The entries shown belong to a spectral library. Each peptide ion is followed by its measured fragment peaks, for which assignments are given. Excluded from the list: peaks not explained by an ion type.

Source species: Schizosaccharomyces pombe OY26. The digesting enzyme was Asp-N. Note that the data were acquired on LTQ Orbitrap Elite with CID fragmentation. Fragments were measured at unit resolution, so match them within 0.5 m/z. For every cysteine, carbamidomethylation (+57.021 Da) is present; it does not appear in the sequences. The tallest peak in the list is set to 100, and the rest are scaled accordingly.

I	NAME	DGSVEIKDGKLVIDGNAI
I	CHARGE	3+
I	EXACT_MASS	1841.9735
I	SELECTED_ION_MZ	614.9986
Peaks
547.8 (9) = b16(3+), 677.8 (12) = b13(2+), 678.7 (14) = y13(2+), 821.1 (46) = b16(2+), 847.4 (10) = b17-H2O(2+)
856.6 (100) = b17(2+)
Reliability: very high, 99%

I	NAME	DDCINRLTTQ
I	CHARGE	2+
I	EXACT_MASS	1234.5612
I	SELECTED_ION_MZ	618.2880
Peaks
230.0 (9) = y2-H2O, 248.0 (57) = y2, 349.1 (14) = y3, 391.0 (31) = b3, 462.2 (13) = y4
503.3 (19) = y8(2+), 504.1 (9) = b4, 545.3 (10) = b9(2+), 732.3 (64) = y6, 733.3 (22) = y6+i
774.3 (36) = b6, 775.2 (12) = b6+i, 845.4 (21) = y7, 846.5 (7) = y7+i, 887.3 (90) = b7
888.3 (30) = b7+i, 970.3 (9) = b8-H2O, 988.4 (100) = b8, 989.4 (35) = b8+i, 1071.4 (7) = b9-H2O
1072.4 (10) = b9-NH3, 1089.4 (62) = b9, 1090.4 (22) = b9+i
Reliability: very high, 99%